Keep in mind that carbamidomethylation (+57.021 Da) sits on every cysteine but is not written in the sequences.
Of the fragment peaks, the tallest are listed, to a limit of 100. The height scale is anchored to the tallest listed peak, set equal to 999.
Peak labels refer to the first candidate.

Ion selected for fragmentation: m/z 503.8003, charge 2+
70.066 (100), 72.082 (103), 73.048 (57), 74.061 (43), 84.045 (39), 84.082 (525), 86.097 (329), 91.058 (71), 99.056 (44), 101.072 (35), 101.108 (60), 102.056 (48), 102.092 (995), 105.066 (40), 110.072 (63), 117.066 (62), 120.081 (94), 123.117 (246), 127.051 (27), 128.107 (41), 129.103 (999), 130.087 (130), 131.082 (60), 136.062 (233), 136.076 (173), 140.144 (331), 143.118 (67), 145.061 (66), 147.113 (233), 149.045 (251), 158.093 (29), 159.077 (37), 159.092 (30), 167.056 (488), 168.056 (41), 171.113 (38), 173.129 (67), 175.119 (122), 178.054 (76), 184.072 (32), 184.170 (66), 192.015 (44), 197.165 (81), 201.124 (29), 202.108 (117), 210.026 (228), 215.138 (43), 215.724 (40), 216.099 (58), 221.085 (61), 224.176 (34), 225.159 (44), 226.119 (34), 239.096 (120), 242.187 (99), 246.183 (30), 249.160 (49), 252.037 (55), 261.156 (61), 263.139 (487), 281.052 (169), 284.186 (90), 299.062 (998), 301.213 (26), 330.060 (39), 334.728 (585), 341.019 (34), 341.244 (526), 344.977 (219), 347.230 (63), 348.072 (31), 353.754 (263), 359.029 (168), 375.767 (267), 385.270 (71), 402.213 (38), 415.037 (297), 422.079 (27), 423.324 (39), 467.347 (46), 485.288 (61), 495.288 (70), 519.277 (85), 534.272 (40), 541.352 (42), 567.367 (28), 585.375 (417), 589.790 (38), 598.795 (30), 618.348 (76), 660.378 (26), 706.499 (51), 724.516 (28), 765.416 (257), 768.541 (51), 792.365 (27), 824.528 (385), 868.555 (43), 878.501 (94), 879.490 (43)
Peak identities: 147.11 y1 | 246.18 y2 | 347.23 y3 | 519.28 y5 | 618.35 y6 | 765.42 y7 | 878.50 y8 | 242.19 b2 | 660.38 b6 | 129.10 y1-H2O | 130.09 y1-NH3 | 224.18 b2-H2O | 225.16 b2-NH3 | 101.11 a1 | 495.29 p-NH3++ | 72.08 immonium V | 74.06 immonium T | 84.08 immonium K-NH3 | 86.10 immonium L/I | 120.08 immonium F
First choice: KLFVGDTVK - probable
Calculated monoisotopic mass: 1005.5859 Da
Mass error: +0.2 ppm
Share of listed intensity explained: 24%
Bond coverage: 7 of 8
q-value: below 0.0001
Protein: Large ribosomal subunit protein bL19c (rpl19, D1J767)
Location: 32-40
Residues whose order the peaks leave open: G5-D6

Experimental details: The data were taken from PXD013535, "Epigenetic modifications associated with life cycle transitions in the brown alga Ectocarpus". Organism(s): Ectocarpus siliculosus. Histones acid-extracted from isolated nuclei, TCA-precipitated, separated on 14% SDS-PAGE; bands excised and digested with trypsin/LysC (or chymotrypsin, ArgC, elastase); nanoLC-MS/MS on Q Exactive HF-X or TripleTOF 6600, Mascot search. The sample: strain: Ec32; material: histones from isolated nuclei; extract: acid-extracted histones, SDS-PAGE gel band, protease digest. The digest was prepared with trypsin. Instrument = Q Exactive HF-X; fragmentation = HCD.